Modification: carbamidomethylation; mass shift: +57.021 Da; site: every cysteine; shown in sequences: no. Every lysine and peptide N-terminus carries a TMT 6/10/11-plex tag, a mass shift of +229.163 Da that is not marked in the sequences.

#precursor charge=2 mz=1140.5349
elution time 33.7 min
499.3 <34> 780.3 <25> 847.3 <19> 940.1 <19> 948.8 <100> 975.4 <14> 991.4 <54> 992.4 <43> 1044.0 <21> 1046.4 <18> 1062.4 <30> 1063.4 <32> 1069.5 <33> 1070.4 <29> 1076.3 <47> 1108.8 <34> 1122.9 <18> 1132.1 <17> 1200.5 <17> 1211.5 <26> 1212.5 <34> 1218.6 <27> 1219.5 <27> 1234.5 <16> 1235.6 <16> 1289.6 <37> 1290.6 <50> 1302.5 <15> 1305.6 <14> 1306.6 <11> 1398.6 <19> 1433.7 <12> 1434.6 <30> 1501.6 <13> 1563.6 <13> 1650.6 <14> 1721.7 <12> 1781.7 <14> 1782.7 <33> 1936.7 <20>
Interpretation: DSGAASEQATAAPNPCSSSSR
Assignment confidence: 90%
Not ruled out: none
Share of listed intensity explained: 33% | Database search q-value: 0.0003 | Source protein: Lipase maturation factor 2 (LMF2, Q9BU23) | Position in protein: 681-701 | Residues whose order the peaks leave open: D1-E7, T10-A11, P13-N14, P15-R21
Matched peaks:
  780.3 y7
  847.3 b7
  975.4 b8
  991.4 y9
  992.4 y9 isotope
  1046.4 b9
  1062.4 y10
  1200.5 b11-18
  1218.6 b11
  1234.5 y12
  1235.6 y12 isotope
  1289.6 b12
  1305.6 y13
  1306.6 y13 isotope
  1433.7 y14

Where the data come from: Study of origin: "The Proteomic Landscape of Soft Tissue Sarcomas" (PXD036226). The sample analysed here came from Homo sapiens. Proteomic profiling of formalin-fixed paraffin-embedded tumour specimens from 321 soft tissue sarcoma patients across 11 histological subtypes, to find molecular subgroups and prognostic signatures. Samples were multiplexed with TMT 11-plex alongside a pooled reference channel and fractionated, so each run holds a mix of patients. Experimental condition: material: formalin-fixed paraffin-embedded tumour tissue; clinical group: soft tissue sarcoma; mixed: 10 sarcoma patient samples plus pooled reference; fraction: high-pH fraction 04. The protein sample was treated with trypsin for digestion. Spectra from Orbitrap Fusion Lumos, fragmentation method CID. Fragments were measured at unit resolution, so match them within 0.5 m/z.